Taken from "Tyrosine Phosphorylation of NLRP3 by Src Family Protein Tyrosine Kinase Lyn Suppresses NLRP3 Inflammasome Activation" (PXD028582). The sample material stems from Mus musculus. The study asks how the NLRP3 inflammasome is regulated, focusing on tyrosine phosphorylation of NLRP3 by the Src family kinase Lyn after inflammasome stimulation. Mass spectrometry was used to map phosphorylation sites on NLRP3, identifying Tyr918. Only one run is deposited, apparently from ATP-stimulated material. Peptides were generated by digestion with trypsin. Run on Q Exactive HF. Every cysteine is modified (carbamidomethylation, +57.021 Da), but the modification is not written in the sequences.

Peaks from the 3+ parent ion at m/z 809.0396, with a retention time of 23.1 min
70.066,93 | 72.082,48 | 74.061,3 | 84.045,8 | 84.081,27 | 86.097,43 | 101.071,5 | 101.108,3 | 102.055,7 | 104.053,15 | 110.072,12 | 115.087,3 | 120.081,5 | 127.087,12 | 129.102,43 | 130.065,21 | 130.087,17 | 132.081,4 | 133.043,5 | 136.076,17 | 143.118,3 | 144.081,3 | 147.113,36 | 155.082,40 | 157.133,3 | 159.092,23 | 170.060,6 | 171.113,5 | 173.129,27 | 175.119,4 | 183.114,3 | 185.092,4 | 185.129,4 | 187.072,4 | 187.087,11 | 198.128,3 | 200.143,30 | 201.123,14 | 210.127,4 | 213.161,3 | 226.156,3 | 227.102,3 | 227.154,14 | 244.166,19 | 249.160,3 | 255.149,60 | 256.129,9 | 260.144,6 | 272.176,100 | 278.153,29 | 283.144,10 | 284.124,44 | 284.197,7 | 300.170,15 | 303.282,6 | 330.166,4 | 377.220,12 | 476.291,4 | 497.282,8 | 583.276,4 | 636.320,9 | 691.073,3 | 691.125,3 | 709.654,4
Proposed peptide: WLPGEPSHENNRQEDCVVMK
Estimated confidence: highly likely
PTMs: only the fixed ones
Molecular formula: C102H157N31O34S2
Precursor mass error: +0.8 ppm
Intensity explained: 67%
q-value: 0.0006
Protein match: Macrophage mannose receptor 1 (Mrc1, Q61830)
Location: 448-467
Neutral mass: 2424.097 Da
Ions assigned: 147.113 is y1 | 74.061 is y1++ | 278.153 is y2 | 377.220 is y3 | 476.291 is y4 | 636.320 is y5 | 300.170 is b2 | 129.102 is y1-H2O | 130.087 is y1-NH3 | 260.144 is y2-H2O | 272.176 is a2 | 127.087 is PG-CO internal | 155.082 is PG internal | 185.092 is PS internal | 187.072 is GE internal | 227.102 is EP internal | 284.124 is PGE internal | 70.066 is imm. P | 72.082 is imm. V | 84.045 is imm. E-H2O | 84.081 is imm. K-NH3 | 86.097 is imm. L/I | 101.071 is imm. Q | 101.108 is imm. K | 102.055 is imm. E | 104.053 is imm. M | 110.072 is imm. H | 133.043 is imm. C(cam) | 159.092 is imm. W